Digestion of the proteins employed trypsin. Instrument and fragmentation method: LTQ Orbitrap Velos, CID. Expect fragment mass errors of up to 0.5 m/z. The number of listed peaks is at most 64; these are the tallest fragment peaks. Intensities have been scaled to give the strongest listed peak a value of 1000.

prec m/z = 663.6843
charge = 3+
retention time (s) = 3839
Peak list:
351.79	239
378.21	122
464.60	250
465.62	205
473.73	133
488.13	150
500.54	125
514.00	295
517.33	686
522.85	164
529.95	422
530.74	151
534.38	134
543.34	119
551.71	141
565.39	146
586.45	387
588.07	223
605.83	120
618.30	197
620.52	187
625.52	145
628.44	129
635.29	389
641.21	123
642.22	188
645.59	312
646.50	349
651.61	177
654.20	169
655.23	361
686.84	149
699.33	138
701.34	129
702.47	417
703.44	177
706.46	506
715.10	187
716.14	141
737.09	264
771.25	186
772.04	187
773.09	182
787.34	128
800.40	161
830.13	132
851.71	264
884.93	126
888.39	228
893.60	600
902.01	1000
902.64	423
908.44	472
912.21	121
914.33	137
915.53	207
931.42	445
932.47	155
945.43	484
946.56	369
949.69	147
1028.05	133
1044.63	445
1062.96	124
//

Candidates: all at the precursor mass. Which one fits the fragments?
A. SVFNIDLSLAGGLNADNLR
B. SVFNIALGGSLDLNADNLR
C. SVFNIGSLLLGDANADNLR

C
Matched b and y ions by option: 9 for A, 10 for B and 16 for C.

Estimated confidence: near certain
Ions assigned: y17^2+ at 902.01, y4 at 517.33, y9 at 945.43, b18^2+ at 908.44, b9 at 931.42, b10 at 1044.63, y10^2+ at 529.95, y6 at 702.47, b13-18^2+ at 635.29, y11^2+ at 586.45, y9 M+1 at 946.56, b15^2+ at 737.09, b17^2+ at 851.71, y6^2+ at 351.79, y8 at 888.39, b6 at 618.30, y14^2+ at 715.10, y6 M+1 at 703.44, b10^2+ at 522.85, b8-18 at 800.40, b9 M+1 at 932.47, b14^2+ at 701.34